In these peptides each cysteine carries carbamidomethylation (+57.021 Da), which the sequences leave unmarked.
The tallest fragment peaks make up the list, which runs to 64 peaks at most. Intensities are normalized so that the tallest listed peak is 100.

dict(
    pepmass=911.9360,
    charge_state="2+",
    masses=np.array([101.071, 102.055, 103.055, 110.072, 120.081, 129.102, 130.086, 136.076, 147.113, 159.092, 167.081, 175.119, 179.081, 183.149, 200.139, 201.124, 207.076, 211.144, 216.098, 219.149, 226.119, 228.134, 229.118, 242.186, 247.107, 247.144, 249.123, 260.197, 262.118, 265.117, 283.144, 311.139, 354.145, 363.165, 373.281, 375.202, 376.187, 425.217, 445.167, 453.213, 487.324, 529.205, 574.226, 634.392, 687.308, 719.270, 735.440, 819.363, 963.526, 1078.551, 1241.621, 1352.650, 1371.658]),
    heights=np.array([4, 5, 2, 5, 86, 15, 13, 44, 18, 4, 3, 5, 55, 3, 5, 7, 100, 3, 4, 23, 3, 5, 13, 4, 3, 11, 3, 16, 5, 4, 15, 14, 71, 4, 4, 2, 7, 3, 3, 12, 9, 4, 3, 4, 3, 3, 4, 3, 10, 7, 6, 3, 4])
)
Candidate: [Carbamyl]-YFVEYDGGNTFNILK (strong)
Mass error: +0.0 ppm; Intensity explained: 86%; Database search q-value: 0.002
Fragment assignments:
102.055  E immonium
120.081  F immonium
129.102  y1-H2O
130.086  y1-NH3
136.076  Y immonium
147.113  y1
179.081  a1
200.139  int. NI-CO
201.124  int. VE-CO
207.076  b1
216.098  int. NT
219.149  int. FV-CO
228.134  int. NI
229.118  int. VE
242.186  y2-H2O
247.144  int. FV
249.123  int. TF
260.197  y2
262.118  int. FN
354.145  b2
363.165  int. NTF
373.281  y3
375.202  int. FNI
376.187  int. FVE
425.217  a3
453.213  b3
487.324  y4
634.392  y5
735.440  y6
963.526  y9
1078.551  y10
1241.621  y11
1352.650  y12-H2O

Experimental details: Sample origin: Rattus norvegicus. Conditions of this sample: method: nanoLC-MS/MS, data-dependent acquisition, label-free. Proteins were digested with trypsin.